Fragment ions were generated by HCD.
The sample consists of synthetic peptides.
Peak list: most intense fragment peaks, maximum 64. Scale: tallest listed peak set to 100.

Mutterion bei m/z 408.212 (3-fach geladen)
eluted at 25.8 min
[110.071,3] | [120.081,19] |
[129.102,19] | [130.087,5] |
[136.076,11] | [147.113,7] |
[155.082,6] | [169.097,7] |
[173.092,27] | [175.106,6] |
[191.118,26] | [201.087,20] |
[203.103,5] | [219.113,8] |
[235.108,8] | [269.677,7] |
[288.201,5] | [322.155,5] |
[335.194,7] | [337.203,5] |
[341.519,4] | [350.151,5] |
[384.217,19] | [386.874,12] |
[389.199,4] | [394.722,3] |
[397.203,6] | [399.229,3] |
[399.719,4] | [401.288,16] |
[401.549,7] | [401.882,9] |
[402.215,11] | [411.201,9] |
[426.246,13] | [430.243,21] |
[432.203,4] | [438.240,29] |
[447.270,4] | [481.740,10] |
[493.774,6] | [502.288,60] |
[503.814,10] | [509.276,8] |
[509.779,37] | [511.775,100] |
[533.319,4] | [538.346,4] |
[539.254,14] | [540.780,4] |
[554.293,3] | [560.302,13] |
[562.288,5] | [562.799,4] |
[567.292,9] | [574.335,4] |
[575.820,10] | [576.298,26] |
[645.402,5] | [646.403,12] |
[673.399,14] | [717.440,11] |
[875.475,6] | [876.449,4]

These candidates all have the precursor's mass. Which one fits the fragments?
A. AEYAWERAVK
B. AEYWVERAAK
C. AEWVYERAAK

(B)

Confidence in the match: 0.99
What each peak is:
- 511.78: y(8) 2+
- 173.09: a(2)
- 576.30: y(9) 2+
- 430.24: y(7) 2+
- 201.09: b(2)
- 129.10: y(1)-H2O
- 673.40: y(6)
- 136.08: immonium Y
- 567.29: y(9)-H2O 2+
- 147.11: y(1)
- 130.09: y(1)-NH3
- 337.20: y(6) 2+
- 574.34: y(5)
- 341.52: y(8) 3+